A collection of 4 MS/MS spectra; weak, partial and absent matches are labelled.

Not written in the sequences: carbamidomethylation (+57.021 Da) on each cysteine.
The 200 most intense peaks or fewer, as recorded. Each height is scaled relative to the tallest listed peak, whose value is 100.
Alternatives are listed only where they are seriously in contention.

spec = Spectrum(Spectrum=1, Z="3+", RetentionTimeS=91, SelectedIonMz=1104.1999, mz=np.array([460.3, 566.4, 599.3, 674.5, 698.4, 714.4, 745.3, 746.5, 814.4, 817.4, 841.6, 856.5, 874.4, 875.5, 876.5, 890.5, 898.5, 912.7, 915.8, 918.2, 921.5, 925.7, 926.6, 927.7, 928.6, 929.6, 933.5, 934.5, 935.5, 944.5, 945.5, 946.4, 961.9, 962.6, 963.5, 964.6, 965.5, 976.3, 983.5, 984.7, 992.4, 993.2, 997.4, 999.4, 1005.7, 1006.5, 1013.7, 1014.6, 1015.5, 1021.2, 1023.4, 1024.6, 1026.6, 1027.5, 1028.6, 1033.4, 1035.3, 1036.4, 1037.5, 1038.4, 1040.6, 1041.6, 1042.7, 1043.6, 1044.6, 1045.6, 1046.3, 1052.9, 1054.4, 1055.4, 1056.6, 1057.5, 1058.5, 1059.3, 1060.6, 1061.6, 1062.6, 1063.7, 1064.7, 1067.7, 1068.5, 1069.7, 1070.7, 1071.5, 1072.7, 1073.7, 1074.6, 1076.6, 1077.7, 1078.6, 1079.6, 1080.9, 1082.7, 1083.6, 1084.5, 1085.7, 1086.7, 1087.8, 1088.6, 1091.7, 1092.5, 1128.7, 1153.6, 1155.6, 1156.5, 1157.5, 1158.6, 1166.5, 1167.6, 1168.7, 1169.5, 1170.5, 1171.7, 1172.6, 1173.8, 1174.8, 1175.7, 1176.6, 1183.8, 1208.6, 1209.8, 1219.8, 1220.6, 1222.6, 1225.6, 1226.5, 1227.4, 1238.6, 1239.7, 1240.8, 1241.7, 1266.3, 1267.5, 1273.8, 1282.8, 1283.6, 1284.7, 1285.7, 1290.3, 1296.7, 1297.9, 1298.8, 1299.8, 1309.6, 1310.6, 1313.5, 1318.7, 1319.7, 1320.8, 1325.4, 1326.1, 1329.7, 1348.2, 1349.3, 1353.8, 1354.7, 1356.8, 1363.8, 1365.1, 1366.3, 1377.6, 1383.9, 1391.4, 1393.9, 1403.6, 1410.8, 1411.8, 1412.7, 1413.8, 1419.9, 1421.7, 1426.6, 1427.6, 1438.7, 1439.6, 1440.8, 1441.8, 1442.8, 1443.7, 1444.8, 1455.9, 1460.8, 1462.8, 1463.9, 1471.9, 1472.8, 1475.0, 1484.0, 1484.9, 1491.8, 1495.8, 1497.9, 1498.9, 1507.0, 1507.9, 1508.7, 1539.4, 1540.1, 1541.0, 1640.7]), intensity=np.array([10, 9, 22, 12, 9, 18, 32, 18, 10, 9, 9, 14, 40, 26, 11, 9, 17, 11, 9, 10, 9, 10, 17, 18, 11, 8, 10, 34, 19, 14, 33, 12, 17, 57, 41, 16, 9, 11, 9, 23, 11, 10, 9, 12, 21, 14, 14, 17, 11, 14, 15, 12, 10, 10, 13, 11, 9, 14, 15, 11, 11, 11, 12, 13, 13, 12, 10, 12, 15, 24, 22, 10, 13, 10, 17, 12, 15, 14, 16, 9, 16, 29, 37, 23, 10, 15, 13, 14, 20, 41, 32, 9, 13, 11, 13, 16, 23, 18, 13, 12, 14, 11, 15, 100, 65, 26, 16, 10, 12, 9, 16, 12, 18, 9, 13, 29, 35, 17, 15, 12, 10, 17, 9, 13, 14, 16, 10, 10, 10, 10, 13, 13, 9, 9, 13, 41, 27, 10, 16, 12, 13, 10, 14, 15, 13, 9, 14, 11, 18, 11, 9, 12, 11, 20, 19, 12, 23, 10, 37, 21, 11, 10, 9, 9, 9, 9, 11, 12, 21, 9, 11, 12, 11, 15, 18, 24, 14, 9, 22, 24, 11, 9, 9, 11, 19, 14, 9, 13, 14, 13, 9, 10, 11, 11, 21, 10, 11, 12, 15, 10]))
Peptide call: AAVEGVVAHGAPYSW(ox)ENLCQPLAEADDVLGR
Estimated confidence: 0.30
Labelled peaks: 1155.6 [y11], 1156.5 [y11 iso1], 962.6 [b11], 1283.6 [y12], 1078.6 [b20 2+], 963.5 [b11 iso1], 874.4 [y8], 934.5 [b18 2+], 945.5 [y9], 745.3 [y7], 1284.7 [y12 iso1], 875.5 [y8 iso1], 1444.8 [y13 iso1], 1443.7 [y13], 746.5 [y7 iso1], 1014.6 [b19 2+], 1309.6 [b14], 1183.8 [b22 2+], 944.5 [b11-H2O], 1310.6 [b14 iso1], 1058.5 [y10], 1222.6 [b13], 946.4 [y9 iso1], 1059.3 [y10 iso1], 1640.7 [b16]

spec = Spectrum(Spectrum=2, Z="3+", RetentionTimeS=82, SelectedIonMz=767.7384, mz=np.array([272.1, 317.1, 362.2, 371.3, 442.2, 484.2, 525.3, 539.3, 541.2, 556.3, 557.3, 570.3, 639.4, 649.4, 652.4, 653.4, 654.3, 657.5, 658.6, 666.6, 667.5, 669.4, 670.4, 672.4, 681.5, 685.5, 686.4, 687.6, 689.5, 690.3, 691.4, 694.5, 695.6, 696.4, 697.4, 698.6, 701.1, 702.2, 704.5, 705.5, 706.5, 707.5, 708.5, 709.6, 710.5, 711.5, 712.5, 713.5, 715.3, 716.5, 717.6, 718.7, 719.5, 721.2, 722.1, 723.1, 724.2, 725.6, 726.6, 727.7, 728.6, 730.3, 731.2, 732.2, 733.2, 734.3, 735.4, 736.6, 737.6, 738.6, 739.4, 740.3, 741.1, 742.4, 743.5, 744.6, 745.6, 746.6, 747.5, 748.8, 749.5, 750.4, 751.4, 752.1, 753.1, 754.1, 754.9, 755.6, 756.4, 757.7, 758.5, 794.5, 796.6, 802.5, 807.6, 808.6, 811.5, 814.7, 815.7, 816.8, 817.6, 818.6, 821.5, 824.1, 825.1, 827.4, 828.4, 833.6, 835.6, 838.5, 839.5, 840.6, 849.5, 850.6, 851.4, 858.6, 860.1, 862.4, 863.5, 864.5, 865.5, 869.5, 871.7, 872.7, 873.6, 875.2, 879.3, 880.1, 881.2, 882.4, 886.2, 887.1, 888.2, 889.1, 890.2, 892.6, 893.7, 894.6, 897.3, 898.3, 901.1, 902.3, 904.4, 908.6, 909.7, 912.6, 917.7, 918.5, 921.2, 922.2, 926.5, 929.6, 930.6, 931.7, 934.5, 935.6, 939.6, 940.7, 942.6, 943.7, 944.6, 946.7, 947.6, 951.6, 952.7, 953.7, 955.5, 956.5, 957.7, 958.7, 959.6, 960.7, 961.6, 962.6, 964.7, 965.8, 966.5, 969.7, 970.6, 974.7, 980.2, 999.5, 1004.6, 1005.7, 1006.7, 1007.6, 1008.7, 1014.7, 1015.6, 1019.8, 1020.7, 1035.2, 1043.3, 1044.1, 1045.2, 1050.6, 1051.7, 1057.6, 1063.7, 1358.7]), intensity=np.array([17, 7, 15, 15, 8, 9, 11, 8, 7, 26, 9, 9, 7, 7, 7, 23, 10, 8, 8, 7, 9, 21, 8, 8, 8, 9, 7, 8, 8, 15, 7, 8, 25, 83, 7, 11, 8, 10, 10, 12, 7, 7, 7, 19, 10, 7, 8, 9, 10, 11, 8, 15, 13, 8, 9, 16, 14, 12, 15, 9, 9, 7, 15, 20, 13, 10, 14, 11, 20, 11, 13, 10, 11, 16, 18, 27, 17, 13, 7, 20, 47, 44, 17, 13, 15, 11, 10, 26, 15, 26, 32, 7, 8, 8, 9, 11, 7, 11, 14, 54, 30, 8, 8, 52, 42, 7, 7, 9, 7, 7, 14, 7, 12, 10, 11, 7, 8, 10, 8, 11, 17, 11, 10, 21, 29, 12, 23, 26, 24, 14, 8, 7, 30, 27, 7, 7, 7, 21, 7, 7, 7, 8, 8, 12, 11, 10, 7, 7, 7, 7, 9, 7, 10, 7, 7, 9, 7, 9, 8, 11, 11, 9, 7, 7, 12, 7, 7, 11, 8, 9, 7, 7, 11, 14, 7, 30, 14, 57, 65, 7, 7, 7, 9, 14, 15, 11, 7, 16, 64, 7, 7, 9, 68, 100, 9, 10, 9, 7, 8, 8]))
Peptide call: DVFYQPVHP(ox)YSIGLLNAVPR
Estimated confidence: 0.25
Not ruled out: DVFYQPVH(ox)PYSIGLLNAVPR [0.25]; DVFYQP(ox)VHPYSIGLLNAVPR [0.20]
Labelled peaks (first sequence): 1044.1 [y18 2+], 696.4 [y18 3+], 970.6 [y17 2+], 1015.6 [b18 2+], 816.8 [b14 2+], 873.6 [b15 2+], 556.3 [y5], 653.4 [b5], 669.4 [y6], 272.1 [y2], 362.2 [b3], 371.3 [y3], 839.5 [y8], 952.7 [y9], 849.5 [b7], 525.3 [b4], 654.3 [b5 iso1], 930.6 [b16 2+], 557.3 [y5 iso1], 670.4 [y6 iso1], 442.2 [y4], 840.6 [y8 iso1], 953.7 [y9 iso1]

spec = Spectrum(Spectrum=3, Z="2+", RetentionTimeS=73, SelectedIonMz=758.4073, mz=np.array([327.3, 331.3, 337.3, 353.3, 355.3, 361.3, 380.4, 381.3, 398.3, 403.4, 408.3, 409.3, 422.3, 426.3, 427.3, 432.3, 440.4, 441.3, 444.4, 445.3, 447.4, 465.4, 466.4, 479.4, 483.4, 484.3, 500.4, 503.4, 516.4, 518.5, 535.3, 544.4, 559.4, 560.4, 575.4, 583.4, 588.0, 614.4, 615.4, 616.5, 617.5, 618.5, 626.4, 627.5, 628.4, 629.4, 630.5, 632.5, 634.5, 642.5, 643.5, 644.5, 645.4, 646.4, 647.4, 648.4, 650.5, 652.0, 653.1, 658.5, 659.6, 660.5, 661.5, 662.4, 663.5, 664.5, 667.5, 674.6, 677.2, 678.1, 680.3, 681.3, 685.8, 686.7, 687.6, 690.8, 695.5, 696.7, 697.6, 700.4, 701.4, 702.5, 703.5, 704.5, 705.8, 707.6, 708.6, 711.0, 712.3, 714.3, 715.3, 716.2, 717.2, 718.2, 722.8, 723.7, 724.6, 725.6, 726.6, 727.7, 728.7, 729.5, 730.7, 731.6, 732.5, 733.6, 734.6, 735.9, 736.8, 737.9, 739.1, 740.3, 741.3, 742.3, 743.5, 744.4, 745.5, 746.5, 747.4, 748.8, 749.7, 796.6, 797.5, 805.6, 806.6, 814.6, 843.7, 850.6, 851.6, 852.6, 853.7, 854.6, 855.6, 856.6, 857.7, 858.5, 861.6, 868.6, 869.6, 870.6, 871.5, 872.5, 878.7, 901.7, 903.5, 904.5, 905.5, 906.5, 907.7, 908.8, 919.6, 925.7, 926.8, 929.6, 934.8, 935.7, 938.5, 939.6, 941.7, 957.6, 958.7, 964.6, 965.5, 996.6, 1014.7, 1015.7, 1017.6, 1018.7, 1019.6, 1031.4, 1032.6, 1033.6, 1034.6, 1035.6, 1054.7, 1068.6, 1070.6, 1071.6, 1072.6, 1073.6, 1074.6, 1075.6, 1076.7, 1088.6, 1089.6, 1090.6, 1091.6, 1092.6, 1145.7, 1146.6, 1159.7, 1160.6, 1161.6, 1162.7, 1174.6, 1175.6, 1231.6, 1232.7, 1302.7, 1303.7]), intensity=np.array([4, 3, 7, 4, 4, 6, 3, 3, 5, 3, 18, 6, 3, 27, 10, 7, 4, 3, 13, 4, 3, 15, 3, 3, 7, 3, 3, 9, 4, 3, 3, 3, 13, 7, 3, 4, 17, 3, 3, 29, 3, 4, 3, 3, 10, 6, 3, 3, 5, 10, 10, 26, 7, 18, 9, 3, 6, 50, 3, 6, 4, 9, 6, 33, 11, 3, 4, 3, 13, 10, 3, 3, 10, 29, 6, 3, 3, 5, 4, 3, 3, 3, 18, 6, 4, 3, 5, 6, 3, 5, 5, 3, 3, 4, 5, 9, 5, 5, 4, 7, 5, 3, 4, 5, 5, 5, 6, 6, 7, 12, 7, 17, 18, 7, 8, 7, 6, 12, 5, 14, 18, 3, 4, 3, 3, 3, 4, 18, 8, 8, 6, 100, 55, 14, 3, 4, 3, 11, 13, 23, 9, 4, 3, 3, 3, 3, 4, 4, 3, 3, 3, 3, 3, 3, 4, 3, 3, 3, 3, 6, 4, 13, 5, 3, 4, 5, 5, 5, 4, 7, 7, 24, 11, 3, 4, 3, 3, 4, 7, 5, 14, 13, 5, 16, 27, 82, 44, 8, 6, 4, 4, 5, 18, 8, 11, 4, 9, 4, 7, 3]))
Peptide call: SGPLAGYP(ox)VVDLGVR
Estimated confidence: 0.70
Labelled peaks: 1090.6 [y10], 1091.6 [y10 iso1], 686.7 [y13 2+], 426.3 [b5], 1033.6 [y9], 870.6 [y8], 749.7 [parent-H2O 2+], 646.4 [b7], 1161.6 [y11], 408.3 [b5-H2O], 465.4 [b6-H2O], 559.4 [y5], 444.4 [y4], 1034.6 [y9 iso1], 628.4 [b7-H2O], 871.5 [y8 iso1], 647.4 [b7 iso1], 1162.7 [y11 iso1], 337.3 [b4-H2O], 483.4 [b6], 658.5 [y6], 957.6 [b10], 409.3 [b5-H2O iso1], 398.3 [a5], 327.3 [a4], 958.7 [b10 iso1], 445.3 [y4 iso1], 858.5 [b9], 355.3 [b4], 331.3 [y3], 466.4 [b6-H2O iso1]

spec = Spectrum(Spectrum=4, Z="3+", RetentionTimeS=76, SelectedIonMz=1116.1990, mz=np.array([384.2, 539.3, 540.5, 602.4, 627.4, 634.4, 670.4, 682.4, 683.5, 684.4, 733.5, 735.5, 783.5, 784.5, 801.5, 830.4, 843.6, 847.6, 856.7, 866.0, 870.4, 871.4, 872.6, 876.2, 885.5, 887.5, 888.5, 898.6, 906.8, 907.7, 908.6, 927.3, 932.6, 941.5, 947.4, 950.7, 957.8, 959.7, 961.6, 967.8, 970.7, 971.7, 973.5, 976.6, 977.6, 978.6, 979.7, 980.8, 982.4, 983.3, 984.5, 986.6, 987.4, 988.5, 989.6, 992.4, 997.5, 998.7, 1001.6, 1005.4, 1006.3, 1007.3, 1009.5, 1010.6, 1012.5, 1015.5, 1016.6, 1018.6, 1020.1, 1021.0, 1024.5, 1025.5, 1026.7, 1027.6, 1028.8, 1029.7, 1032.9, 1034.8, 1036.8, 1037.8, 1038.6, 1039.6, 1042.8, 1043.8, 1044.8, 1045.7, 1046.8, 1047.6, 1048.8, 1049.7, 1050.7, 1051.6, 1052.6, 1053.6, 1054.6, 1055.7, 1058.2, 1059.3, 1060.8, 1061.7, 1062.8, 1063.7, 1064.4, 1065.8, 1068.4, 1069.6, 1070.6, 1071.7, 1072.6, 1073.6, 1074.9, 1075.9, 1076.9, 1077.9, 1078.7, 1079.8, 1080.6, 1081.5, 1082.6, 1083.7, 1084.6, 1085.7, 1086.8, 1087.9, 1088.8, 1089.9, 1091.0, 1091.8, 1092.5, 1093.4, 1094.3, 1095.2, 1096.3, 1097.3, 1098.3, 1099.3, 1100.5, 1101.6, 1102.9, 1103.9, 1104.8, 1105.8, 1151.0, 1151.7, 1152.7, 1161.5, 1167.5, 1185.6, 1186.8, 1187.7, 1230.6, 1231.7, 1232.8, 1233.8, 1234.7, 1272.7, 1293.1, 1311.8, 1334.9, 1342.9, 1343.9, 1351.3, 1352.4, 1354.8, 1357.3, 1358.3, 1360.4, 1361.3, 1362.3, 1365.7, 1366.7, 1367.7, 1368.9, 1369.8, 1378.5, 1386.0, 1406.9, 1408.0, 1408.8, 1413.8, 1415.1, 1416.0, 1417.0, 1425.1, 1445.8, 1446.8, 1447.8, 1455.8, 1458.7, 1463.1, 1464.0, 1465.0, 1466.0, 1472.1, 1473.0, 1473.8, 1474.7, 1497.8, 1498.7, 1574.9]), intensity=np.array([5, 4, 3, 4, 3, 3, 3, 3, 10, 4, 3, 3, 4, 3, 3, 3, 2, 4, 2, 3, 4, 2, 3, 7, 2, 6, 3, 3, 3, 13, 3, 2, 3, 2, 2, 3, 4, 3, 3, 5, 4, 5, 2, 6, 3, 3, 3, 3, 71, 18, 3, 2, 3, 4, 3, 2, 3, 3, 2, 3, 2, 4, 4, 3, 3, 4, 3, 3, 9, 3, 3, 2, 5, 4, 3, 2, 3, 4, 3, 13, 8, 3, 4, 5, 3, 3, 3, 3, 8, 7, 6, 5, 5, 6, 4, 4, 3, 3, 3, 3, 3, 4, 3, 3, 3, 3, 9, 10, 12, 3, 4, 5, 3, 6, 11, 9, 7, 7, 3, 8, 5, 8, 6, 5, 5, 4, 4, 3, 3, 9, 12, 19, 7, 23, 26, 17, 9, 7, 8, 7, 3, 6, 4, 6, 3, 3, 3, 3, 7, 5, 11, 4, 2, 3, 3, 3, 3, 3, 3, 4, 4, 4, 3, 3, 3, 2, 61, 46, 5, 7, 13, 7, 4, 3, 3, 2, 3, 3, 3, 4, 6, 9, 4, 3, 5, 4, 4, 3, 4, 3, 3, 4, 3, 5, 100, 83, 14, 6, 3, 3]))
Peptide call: NSSLPQPYSAINPYTFAEPTSPHIVSADEGR isolated at M+1
Estimated confidence: 0.40
Not ruled out: NSSLPQPYSAIN(deam)PYTFAEPTSPHIVSADEGR [0.30]
Labelled peaks (first sequence): 1473.0 [y27 2+], 982.4 [y27 3+ or b18-H2O 2+], 1360.4 [y25 2+], 1037.8 [y19 2+], 907.7 [y17 2+], 1094.3 [y20 2+], 1230.6 [y23 2+], 683.5 [y13 2+], 1020.1 [y28 3+], 1365.7 [y13], 887.5 [b8], 1272.7 [b12], 627.4 [b6], 888.5 [b8 iso1], 1167.5 [y11]

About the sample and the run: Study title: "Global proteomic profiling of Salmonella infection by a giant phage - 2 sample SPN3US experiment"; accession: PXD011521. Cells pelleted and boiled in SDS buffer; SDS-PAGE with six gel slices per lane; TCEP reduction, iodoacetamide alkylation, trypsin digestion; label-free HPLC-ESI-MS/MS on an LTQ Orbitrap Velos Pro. Proteolytic enzyme: trypsin. Run on LTQ Orbitrap Velos. Fragment m/z values are accurate only to about 0.5.